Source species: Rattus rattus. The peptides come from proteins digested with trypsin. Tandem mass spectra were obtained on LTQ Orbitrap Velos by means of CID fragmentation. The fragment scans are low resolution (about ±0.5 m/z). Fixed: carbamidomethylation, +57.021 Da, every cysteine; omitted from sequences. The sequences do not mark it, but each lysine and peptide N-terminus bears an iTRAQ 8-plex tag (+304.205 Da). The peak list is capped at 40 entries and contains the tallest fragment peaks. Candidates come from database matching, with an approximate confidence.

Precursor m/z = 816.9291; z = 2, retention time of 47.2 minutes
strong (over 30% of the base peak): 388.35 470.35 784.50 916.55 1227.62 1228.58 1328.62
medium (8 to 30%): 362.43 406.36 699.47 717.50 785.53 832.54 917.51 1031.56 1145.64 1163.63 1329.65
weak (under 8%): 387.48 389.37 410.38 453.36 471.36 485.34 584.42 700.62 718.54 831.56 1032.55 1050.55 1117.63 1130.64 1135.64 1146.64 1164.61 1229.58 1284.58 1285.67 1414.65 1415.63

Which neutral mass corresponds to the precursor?
It is 1631.844 Da, since (m/z − 1.00728) × 2 gives that value.

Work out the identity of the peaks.
470.35	y4
916.55	y7
1031.56	y8
1130.64	y9
1227.62	y10
406.36	b1
717.50	b4
832.54	b5
1050.55	b6
1163.63	b7
453.36	y4-17
784.50	y6-17
485.34	b2-18
584.42	b3-18
699.47	b4-18
1145.64	b7-18
1135.64	a7
471.36	y4 13C
700.62	b4-18 13C
718.54	b4 13C
785.53	y6-17 13C
917.51	y7 13C
1146.64	b7-18 13C
1164.61	b7 13C
1228.58	y10 13C

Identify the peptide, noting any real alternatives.
1) TPVDDW(+31.99)IPPTR	0.90